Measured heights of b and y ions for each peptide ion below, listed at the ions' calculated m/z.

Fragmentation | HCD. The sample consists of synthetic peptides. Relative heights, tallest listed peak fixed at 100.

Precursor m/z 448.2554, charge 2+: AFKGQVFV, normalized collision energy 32
118.086; 49 y(1) / 219.113; 7 b(2) / 265.155; 53 y(2) / 266.648; 5 b(5)(2+)
316.182; 2 b(6)(2+) / 347.208; 6 b(3) / 404.229; 8 b(4) / 532.288; 63 b(5)
631.356; 100 b(6) / 677.398; 15 y(6) / 778.425; 11 b(7) / 824.466; 2 y(7)

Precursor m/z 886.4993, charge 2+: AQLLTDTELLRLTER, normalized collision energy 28
175.119; 25 y(1) / 200.103; 18 b(2) / 304.162; 2 y(2) / 313.187; 19 b(3)
405.209; 3 y(3) / 426.271; 4 b(4) / 450.785; 3 y(7)(2+) / 515.306; 1 y(8)(2+)
518.293; 5 y(4) / 527.319; 2 b(5) / 565.830; 100 y(9)(2+) / 623.344; 4 y(10)(2+)
642.346; 3 b(6) / 673.867; 3 y(11)(2+) / 674.394; 1 y(5) / 730.409; 3 y(12)(2+)
786.951; 6 y(13)(2+) / 850.981; 2 y(14)(2+) / 872.436; 2 b(8) / 900.562; 4 y(7)
985.520; 2 b(9) / 1130.653; 4 y(9) / 1245.680; 1 y(10) / 1254.705; 2 b(11)
1346.727; 2 y(11) / 1597.880; 9 b(14)

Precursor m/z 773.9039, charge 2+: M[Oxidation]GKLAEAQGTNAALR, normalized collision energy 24
175.119; 22 y(1) / 205.064; 12 b(2) / 288.203; 5 y(2) / 333.159; 39 b(3)
359.240; 13 y(3) / 446.243; 48 b(4) / 517.280; 40 b(5) / 544.320; 7 y(5)
645.368; 7 y(6) / 646.323; 37 b(6) / 671.875; 38 y(13)(2+) / 700.386; 8 y(14)(2+)
702.389; 49 y(7) / 717.360; 20 b(7) / 830.448; 49 y(8) / 845.419; 15 b(8)
901.485; 70 y(9) / 1030.528; 74 y(10) / 1101.565; 100 y(11) / 1188.568; 5 b(12)
1214.649; 85 y(12) / 1372.689; 6 b(14)